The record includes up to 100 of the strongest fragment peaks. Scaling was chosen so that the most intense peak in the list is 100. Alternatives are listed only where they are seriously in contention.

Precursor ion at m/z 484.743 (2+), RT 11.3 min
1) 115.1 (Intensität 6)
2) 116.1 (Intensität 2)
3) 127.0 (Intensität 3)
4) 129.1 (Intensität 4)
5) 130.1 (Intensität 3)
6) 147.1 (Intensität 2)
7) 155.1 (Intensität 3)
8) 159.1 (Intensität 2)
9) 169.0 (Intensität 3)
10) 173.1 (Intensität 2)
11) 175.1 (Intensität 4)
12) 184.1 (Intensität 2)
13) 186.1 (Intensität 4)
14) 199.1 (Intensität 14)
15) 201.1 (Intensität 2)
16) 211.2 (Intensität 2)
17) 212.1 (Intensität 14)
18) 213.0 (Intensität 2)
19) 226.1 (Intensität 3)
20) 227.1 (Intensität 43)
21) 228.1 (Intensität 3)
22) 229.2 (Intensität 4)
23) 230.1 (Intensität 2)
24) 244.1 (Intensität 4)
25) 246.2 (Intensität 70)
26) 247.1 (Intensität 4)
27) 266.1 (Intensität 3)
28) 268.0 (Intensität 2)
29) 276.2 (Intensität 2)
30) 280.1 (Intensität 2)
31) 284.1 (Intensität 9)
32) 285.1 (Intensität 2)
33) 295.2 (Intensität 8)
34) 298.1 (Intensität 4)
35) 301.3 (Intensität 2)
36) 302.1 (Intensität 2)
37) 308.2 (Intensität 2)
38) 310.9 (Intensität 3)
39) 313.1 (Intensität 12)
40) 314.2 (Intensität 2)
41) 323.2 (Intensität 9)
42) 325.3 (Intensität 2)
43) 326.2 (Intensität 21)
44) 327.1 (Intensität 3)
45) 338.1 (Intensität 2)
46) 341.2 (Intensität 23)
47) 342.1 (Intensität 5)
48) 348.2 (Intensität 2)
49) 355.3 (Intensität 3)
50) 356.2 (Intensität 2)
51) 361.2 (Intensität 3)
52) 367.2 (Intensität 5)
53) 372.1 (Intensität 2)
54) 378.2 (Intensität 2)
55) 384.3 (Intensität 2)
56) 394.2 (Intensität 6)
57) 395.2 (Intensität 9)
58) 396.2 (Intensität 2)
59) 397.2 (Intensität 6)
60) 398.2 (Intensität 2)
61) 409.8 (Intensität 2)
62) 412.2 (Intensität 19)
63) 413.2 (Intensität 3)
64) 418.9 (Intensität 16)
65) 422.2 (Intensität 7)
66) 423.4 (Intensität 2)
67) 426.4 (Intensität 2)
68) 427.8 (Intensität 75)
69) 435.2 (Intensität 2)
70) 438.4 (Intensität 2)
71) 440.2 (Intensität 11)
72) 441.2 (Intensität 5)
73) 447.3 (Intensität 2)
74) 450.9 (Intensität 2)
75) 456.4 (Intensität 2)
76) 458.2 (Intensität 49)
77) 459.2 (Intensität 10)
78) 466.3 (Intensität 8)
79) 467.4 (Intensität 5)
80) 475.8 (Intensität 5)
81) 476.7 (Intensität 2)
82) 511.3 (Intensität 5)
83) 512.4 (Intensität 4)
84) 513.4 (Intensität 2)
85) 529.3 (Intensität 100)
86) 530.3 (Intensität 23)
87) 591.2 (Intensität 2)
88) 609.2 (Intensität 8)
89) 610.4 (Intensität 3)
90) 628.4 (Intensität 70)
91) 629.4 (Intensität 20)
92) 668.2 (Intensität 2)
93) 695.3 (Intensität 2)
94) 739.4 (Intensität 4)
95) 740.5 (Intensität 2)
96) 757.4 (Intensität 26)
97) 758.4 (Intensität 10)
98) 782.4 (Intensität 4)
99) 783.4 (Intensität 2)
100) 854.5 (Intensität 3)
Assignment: GGPEVAPDAR
P(correct): 99%
Lower-ranked matches: none found
Monoisotopic mass: 967.4723 Da; Matched intensity: 66%; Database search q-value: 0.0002; Protein: Peptidase S74 domain-containing protein (Ccel_1517, B8I243); Species: Ruminiclostridium cellulolyticum; Observed mass: 967.471 Da
Peaks accounted for: 175.1 = y1; 246.2 = y2; 361.2 = y3; 458.2 = y4; 529.3 = y5; 628.4 = y6; 757.4 = y7; 854.5 = y8; 427.8 = y8²⁺; 115.1 = b2; 212.1 = b3; 341.2 = b4; 440.2 = b5; 739.4 = y7-H2O; 418.9 = y8-H2O²⁺; 323.2 = b4-H2O; 422.2 = b5-H2O; 313.1 = a4; 412.2 = a5; 695.3 = a8; 459.2 = y4 iso1; 530.3 = y5 iso1; 629.4 = y6 iso1; 758.4 = y7 iso1

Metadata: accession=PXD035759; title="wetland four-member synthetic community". Sample conditions: organism: Ruminiclostridium cellulolyticum + Desulfovibrio vulgaris + Methanospirillum hungatei + Methanosaeta concilii; strain: H10 + Hildenborough + JF-1 + GP6; material: cells (quad-culture cell pellet); medium: modified VM medium with 10 g/L cellulose. The protease used was trypsin. Instrument: LTQ Orbitrap Elite; fragmentation: HCD. The fragment scans are low resolution (about ±0.5 m/z).